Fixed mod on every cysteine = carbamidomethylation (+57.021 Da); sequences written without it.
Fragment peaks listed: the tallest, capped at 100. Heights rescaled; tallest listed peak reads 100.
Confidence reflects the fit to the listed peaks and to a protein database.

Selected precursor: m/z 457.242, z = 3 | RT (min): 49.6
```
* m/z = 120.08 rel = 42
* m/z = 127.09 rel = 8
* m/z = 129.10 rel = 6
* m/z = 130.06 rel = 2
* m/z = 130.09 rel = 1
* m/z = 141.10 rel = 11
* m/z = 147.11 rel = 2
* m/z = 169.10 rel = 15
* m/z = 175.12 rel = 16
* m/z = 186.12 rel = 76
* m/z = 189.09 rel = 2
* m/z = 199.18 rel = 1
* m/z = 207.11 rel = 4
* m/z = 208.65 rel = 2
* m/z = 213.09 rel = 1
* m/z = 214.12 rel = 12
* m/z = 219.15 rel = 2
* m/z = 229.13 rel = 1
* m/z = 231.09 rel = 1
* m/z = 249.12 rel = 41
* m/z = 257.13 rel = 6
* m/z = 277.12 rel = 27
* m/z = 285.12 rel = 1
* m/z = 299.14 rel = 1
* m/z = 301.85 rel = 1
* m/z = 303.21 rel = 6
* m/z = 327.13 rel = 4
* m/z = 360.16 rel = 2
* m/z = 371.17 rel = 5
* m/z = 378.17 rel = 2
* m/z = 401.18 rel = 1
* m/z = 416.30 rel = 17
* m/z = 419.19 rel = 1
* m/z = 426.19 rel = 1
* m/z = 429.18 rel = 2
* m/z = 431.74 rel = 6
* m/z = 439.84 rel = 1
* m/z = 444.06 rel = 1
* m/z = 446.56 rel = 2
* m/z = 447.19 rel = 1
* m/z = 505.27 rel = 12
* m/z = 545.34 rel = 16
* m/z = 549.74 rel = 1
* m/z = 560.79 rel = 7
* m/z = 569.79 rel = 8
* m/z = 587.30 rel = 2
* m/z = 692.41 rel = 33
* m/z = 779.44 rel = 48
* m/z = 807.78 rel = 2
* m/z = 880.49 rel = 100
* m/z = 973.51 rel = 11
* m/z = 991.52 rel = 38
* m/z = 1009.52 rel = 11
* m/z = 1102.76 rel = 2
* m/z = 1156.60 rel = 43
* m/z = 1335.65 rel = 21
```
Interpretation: NVFETSFELKR, 99%
Calculated monoisotopic mass: 1368.7038 Da
Explained intensity: 75%
Bond coverage: 9 of 10
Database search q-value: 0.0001
Precursor neutral mass: 1368.704 Da
Stretches of unproven order: N1-V2
Labelled peaks:
175.12  y(1)+
303.21  y(2)+
416.30  y(3)+
208.65  y(3)++
545.34  y(4)+
692.41  y(5)+
779.44  y(6)+
880.49  y(7)+
1009.52  y(8)+
505.27  y(8)++
1156.60  y(9)+
214.12  b(2)+
431.74  y(7)-H2O++
991.52  y(8)-H2O+
569.79  y(9)-H2O++
186.12  a(2)+
189.09  int. TS
249.12  int. FE-CO
277.12  int. FE
360.16  int. FET-H2O
378.17  int. FET

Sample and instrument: This sample is of Plasmodium falciparum 3D7 origin. The sample: strain: 3D7; material: schizont-stage parasites (saponin-lysed infected erythrocytes); treatment: vehicle (DMSO); time: 11 hours labelling, 34 to 45 hours post-invasion; medium: RPMI 1640 with Albumax II; extract: YnMyr-labelled proteins, neutravidin enriched. The protein sample was treated with trypsin for digestion. The experiment used Q Exactive as its mass spectrometer.